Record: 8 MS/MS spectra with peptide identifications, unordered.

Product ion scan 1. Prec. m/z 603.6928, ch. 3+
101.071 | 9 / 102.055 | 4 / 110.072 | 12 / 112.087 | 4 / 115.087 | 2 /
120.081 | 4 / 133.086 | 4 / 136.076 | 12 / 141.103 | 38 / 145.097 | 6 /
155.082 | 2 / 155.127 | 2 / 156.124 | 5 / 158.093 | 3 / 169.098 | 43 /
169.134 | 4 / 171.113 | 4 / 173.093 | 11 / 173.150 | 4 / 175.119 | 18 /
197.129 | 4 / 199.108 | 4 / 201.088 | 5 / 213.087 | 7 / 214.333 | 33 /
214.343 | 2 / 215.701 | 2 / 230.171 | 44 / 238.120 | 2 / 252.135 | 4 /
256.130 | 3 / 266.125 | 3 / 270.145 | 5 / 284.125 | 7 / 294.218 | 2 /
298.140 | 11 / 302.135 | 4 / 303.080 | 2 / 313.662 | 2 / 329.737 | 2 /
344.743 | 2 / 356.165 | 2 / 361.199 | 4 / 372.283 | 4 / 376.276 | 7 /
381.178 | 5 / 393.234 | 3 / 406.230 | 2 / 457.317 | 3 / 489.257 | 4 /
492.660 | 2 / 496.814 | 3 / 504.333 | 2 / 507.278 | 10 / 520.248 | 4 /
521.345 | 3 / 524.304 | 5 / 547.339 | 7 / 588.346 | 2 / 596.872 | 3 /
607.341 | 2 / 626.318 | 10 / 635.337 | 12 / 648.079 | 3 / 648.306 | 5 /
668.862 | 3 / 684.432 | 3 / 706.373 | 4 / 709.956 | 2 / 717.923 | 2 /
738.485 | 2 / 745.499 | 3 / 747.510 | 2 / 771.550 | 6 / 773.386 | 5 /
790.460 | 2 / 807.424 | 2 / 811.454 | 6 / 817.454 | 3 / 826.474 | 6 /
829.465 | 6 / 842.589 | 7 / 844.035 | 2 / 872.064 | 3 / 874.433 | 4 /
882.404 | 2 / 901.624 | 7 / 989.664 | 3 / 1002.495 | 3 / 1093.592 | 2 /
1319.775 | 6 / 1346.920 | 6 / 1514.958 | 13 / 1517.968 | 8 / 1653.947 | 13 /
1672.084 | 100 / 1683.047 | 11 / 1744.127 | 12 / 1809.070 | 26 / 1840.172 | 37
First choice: [TMT6plex]-EK[TMT6plex]YLTVQNTVR
Est. probability: 90%
Ion assignments: immonium Q = 101.071 | immonium E = 102.055 | immonium R-NH3 = 112.087 | immonium Y = 136.076 | y1-NH3 = 158.093 | y1 = 175.119 | whole tag = 230.171 | b4++ = 496.814 | b5++ = 547.339 | b6++ = 596.872 | b8++ = 717.923 | y7 = 817.454 | parent = 1809.070

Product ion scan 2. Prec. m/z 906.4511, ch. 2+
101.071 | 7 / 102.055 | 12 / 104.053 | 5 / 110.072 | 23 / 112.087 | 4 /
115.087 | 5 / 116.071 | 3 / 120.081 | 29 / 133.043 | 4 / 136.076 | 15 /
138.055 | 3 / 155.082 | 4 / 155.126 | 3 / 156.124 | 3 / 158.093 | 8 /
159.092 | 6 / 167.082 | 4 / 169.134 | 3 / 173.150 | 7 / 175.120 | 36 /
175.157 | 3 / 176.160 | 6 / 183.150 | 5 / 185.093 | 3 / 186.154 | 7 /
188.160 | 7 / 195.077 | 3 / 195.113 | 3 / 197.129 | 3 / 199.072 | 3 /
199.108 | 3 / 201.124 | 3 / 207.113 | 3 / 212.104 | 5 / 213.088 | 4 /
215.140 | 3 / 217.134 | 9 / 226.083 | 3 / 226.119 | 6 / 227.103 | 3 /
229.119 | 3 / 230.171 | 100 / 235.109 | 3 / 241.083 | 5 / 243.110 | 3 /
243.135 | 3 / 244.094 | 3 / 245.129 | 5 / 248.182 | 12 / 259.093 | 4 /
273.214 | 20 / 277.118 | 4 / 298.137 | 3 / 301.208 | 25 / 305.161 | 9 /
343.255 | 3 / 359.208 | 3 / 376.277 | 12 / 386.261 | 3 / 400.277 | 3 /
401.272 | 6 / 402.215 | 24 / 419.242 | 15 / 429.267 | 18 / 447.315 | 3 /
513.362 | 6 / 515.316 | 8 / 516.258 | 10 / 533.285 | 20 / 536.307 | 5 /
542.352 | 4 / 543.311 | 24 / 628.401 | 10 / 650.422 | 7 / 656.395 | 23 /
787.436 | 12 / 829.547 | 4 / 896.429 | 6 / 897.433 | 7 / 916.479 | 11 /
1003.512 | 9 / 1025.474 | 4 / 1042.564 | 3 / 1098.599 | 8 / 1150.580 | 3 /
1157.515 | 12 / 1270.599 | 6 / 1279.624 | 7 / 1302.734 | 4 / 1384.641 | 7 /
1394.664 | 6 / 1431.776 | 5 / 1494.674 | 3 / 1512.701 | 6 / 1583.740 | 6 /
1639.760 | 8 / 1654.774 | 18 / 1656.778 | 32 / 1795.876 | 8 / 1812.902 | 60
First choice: [TMT6plex]-AQNIMESFENPFR
Est. probability: 99%
Ion assignments: immonium Q = 101.071 | immonium E = 102.055 | immonium M = 104.053 | immonium R-NH3 = 112.087 | immonium F = 120.081 | y1-NH3 = 158.093 | y1 = 175.120 | whole tag = 230.171 | a1 = 273.214 | b1 = 301.208 | y2-NH3 = 305.161 | a2 = 401.272 | y3-NH3 = 402.215 | y3 = 419.242 | b2 = 429.267 | a3 = 515.316 | y4-NH3 = 516.258 | y4 = 533.285 | b3 = 543.311 | a4 = 628.401 | b4 = 656.395 | b5 = 787.436 | y7 = 896.429 | b6 = 916.479 | b7 = 1003.512 | y8 = 1025.474 | b8 = 1150.580 | b9 = 1279.624 | y12-NH3 = 1494.674

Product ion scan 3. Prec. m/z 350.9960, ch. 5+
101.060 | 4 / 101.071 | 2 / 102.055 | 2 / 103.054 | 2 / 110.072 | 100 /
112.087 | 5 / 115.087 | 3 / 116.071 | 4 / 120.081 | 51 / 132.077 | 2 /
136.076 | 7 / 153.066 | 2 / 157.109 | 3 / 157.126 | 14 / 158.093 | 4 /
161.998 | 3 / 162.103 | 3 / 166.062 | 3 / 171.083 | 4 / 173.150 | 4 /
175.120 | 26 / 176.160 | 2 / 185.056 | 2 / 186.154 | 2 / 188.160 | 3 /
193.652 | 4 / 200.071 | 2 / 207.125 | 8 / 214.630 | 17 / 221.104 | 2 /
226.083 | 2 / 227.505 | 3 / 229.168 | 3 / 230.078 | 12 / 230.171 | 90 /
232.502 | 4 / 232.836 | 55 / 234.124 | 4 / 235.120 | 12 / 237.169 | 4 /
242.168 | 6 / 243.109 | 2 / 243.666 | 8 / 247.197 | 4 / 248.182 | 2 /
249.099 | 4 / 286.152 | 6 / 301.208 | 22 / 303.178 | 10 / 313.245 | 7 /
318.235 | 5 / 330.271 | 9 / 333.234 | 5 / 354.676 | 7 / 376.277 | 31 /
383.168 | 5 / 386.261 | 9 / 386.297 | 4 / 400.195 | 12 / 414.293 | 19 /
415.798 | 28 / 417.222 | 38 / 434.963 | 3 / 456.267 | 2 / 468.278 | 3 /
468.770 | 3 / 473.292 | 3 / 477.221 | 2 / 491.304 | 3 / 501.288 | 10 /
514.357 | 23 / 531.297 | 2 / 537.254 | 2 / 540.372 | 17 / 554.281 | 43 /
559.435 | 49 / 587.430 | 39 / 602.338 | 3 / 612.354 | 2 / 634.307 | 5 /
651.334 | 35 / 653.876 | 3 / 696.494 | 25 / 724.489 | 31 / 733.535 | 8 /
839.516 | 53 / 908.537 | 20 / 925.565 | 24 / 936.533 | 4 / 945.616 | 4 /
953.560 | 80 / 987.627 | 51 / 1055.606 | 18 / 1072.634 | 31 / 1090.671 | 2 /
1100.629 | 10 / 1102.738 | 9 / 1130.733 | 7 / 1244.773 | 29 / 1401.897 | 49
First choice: [TMT6plex]-K[TMT6plex]HDNFPHNQR
Est. probability: 99%
Ion assignments: immonium Q = 101.071 | immonium H = 110.072 | immonium R-NH3 = 112.087 | immonium F = 120.081 | y1-H2O = 157.109 | y1-NH3 = 158.093 | y1 = 175.120 | int(PH-CO) = 207.125 | int(DN) = 230.078 | whole tag = 230.171 | int(PH) = 235.120 | b2+++ = 242.168 | int(NQ) = 243.109 | y2-NH3 = 286.152 | y2 = 303.178 | y3-NH3 = 400.195 | y3 = 417.222 | b4-H2O++ = 468.278 | b4-NH3++ = 468.770 | int(PHNQ) = 477.221 | y4-NH3 = 537.254 | y4 = 554.281 | a1 = 559.435 | b1 = 587.430 | y5-NH3 = 634.307 | y5 = 651.334 | a2 = 696.494 | b2 = 724.489 | b3 = 839.516 | a4 = 925.565 | b4-NH3 = 936.533 | b4 = 953.560 | a5 = 1072.634 | b5 = 1100.629

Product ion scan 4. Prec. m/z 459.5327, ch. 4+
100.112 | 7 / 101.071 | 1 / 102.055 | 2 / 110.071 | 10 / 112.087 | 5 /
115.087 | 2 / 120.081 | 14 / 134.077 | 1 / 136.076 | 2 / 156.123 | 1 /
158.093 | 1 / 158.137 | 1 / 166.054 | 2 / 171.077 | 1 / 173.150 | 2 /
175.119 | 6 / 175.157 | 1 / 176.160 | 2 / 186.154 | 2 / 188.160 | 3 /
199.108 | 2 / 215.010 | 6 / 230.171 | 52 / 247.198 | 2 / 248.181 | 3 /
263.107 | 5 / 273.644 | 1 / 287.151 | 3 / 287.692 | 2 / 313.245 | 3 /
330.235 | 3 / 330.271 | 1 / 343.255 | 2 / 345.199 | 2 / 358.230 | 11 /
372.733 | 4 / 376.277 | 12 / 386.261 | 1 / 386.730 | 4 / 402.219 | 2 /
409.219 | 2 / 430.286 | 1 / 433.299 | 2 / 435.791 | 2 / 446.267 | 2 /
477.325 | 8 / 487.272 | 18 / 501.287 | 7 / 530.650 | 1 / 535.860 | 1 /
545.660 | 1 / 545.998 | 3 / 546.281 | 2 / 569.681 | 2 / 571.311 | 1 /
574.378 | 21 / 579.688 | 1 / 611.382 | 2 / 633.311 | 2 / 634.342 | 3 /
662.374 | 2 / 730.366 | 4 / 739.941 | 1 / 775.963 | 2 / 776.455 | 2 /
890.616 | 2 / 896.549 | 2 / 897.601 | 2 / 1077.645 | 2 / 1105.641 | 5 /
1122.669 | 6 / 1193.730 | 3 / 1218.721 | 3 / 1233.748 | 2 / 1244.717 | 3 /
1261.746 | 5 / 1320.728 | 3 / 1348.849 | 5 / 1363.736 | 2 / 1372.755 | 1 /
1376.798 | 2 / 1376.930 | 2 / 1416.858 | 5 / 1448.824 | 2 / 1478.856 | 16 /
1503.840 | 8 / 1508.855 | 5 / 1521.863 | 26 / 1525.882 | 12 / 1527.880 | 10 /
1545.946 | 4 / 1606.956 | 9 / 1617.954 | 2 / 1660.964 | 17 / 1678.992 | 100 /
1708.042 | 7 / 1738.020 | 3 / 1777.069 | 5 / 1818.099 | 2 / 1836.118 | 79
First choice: [TMT6plex]-QEFNK[TMT6plex]RPTK[TMT6plex]
Est. probability: 99%
Ion assignments: immonium Q = 101.071 | immonium E = 102.055 | immonium R-NH3 = 112.087 | immonium F = 120.081 | whole tag = 230.171 | y3++ = 287.692 | a1 = 330.235 | b1 = 358.230 | y1 = 376.277 | y2 = 477.325 | b2 = 487.272 | y5-NH3++ = 535.860 | y3 = 574.378 | b3 = 634.342 | a5 = 1077.645 | b5 = 1105.641 | a6 = 1233.748 | b6-NH3 = 1244.717 | b6 = 1261.746 | y7 = 1348.849

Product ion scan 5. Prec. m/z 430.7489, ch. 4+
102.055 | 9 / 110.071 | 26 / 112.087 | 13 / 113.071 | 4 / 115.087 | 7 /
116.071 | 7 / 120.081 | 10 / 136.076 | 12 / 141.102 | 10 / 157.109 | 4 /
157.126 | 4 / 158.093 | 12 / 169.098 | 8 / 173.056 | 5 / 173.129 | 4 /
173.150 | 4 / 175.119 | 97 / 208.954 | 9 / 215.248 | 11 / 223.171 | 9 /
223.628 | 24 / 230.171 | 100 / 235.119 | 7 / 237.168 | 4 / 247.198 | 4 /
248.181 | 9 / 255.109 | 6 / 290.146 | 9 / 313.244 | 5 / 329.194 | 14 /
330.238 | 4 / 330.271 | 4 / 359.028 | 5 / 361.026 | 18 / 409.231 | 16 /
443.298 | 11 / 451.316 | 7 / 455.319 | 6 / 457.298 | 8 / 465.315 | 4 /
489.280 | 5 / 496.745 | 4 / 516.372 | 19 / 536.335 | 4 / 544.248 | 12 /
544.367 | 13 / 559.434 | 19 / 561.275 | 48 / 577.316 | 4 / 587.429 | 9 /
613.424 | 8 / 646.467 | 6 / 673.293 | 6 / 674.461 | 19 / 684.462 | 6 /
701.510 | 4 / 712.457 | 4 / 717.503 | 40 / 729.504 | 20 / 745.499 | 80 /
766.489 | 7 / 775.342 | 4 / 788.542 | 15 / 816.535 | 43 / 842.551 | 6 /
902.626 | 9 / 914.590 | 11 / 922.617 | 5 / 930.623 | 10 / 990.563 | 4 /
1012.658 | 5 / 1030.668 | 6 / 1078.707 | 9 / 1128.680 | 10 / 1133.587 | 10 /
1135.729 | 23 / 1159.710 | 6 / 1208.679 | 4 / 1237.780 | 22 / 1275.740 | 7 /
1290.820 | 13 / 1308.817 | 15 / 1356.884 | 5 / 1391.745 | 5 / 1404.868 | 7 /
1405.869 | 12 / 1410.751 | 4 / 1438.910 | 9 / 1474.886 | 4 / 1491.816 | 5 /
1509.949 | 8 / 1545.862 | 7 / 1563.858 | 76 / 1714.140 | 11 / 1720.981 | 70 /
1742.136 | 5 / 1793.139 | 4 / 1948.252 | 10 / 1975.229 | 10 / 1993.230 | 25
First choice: [TMT6plex]-K[TMT6plex]AASLTEDRDR
Est. probability: 99%
Ion assignments: immonium E = 102.055 | immonium R-NH3 = 112.087 | y1-H2O = 157.109 | y1-NH3 = 158.093 | y1 = 175.119 | y3++ = 223.628 | whole tag = 230.171 | y2 = 290.146 | b5++ = 465.315 | y4-NH3 = 544.248 | a1 = 559.434 | y4 = 561.275 | b1 = 587.429 | y5-NH3 = 673.293 | a3 = 701.510 | b3 = 729.504 | a4 = 788.542 | b4 = 816.535 | b6-H2O = 1012.658 | b6 = 1030.668 | b7 = 1159.710 | b10 = 1545.862

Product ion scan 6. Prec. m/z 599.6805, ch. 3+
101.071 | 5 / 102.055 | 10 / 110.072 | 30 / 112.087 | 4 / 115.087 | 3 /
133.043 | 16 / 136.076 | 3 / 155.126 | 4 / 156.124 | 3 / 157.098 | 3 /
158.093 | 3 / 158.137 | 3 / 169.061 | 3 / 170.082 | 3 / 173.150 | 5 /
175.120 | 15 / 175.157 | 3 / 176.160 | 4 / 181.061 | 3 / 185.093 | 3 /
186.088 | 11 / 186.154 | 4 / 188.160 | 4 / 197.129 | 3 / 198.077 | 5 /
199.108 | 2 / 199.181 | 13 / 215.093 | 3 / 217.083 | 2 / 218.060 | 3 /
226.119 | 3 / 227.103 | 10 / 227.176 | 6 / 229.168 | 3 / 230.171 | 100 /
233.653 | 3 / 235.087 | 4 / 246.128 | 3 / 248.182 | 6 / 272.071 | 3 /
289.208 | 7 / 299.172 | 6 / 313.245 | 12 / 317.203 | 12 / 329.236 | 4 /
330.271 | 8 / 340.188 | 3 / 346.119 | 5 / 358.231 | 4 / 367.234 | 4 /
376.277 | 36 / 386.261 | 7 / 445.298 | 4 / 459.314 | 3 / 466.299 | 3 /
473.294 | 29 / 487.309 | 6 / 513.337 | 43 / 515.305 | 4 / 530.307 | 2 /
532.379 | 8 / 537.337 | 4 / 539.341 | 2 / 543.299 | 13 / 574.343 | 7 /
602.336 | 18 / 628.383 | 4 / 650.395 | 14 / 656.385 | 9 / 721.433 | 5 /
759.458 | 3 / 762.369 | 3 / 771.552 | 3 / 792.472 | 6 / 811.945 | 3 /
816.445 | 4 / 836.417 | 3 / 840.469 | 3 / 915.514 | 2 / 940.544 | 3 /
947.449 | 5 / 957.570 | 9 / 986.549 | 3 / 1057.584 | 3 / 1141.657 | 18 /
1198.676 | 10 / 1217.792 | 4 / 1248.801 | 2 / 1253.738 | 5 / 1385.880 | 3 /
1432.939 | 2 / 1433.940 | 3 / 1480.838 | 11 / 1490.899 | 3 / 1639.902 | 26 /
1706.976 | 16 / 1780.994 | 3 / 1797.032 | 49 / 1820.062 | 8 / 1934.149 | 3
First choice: [TMT6plex]-SPELPSPQAEK[TMT6plex]R
Est. probability: 90%
Ion assignments: immonium Q = 101.071 | immonium E = 102.055 | immonium R-NH3 = 112.087 | y1-NH3 = 158.093 | y1 = 175.120 | whole tag = 230.171 | a1 = 289.208 | b1 = 317.203 | a2 = 386.261 | a3 = 515.305 | y2 = 532.379 | b3 = 543.299 | b4 = 656.385 | b6 = 840.469 | y6-NH3 = 940.544 | y6 = 957.570 | y8 = 1141.657 | y11 = 1480.838 | parent = 1797.032

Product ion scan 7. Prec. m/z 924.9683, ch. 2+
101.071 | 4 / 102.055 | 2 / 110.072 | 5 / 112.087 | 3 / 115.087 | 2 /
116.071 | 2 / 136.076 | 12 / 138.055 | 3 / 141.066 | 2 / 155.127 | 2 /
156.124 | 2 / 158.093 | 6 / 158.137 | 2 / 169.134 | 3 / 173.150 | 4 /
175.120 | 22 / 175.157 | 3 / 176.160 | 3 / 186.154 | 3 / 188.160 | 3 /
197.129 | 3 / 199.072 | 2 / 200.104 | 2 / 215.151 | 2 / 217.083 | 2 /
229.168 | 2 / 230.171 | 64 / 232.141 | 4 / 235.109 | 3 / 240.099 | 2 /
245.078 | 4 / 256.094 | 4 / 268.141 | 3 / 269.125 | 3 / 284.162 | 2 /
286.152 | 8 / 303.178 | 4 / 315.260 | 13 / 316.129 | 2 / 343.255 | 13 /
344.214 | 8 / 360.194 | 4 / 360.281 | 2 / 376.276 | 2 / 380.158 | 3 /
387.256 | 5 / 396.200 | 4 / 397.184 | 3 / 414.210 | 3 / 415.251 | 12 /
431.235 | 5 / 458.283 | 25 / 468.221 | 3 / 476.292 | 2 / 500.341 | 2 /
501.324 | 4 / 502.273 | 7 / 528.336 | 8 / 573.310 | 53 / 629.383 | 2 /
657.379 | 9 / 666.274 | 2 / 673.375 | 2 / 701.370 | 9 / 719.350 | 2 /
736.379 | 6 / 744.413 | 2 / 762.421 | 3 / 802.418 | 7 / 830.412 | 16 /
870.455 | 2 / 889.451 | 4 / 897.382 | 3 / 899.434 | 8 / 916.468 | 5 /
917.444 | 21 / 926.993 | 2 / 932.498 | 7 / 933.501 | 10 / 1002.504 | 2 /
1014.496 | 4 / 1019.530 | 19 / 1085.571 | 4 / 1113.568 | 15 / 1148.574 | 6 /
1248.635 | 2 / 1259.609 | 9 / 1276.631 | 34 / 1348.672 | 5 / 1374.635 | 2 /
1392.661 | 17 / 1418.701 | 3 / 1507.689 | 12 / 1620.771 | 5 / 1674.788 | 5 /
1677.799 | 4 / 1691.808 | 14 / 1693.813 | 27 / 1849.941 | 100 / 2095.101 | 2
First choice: [TMT6plex]-LDDQESPVYAAQQR
Est. probability: 99%
Ion assignments: immonium Q = 101.071 | immonium E = 102.055 | immonium R-NH3 = 112.087 | immonium Y = 136.076 | y1-NH3 = 158.093 | int(PV-CO) = 169.134 | y1 = 175.120 | int(PV) = 197.129 | int(ES-H2O) = 199.072 | int(AQ) = 200.104 | int(ES) = 217.083 | whole tag = 230.171 | int(YA) = 235.109 | int(SPV) = 284.162 | y2-NH3 = 286.152 | y2 = 303.178 | a1 = 315.260 | b1 = 343.255 | int(PVY) = 360.194 | y3-NH3 = 414.210 | y3 = 431.235 | b2 = 458.283 | y4 = 502.273 | b3 = 573.310 | a4 = 673.375 | b4 = 701.370 | y6-NH3 = 719.350 | y6 = 736.379 | a5 = 802.418 | b5 = 830.412 | a6 = 889.451 | b6-H2O = 899.434 | b6 = 917.444 | y8 = 932.498 | y9-NH3 = 1002.504 | b7 = 1014.496 | y9 = 1019.530 | a8 = 1085.571 | b8 = 1113.568 | y10 = 1148.574 | a9 = 1248.635 | b9-NH3 = 1259.609 | b9 = 1276.631 | y12-NH3 = 1374.635 | b11 = 1418.701

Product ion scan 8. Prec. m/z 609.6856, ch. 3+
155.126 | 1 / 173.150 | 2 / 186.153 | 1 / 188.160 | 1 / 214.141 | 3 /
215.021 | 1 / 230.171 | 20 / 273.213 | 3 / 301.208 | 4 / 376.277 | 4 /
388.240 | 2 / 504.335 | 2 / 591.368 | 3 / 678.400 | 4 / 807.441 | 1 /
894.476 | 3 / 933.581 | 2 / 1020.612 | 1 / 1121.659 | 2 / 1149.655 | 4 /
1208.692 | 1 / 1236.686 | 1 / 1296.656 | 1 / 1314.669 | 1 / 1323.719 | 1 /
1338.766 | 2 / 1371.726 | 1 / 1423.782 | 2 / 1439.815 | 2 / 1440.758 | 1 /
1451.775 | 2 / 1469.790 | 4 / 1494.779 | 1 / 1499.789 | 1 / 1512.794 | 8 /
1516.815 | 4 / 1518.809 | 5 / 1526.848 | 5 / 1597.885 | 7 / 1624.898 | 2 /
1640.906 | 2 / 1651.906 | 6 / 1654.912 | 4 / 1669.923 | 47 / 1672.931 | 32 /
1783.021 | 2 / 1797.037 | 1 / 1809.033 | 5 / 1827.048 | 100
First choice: [TMT6plex]-ASTSK[TMT6plex]SESSQK[TMT6plex]
Est. probability: 90%
Ion assignments: whole tag = 230.171 | a1 = 273.213 | b1 = 301.208 | y1 = 376.277 | b2 = 388.240 | y2 = 504.335 | y3 = 591.368 | y4 = 678.400 | y5 = 807.441 | y6 = 894.476 | b5 = 933.581 | b6 = 1020.612 | a7 = 1121.659 | b7 = 1149.655 | a8 = 1208.692 | b8 = 1236.686 | b9 = 1323.719 | y8 = 1338.766 | a10 = 1423.782 | y9 = 1439.815 | b10 = 1451.775 | y10 = 1526.848 | parent = 1827.048

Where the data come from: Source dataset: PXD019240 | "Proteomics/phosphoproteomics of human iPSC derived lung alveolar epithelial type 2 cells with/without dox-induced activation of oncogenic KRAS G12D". Organism of origin: Homo sapiens. The protein sample was treated with trypsin for digestion. The instrument was Q Exactive HF-X. Multiply charged fragments may be listed at their singly charged m/z, since the data were charge-deconvoluted.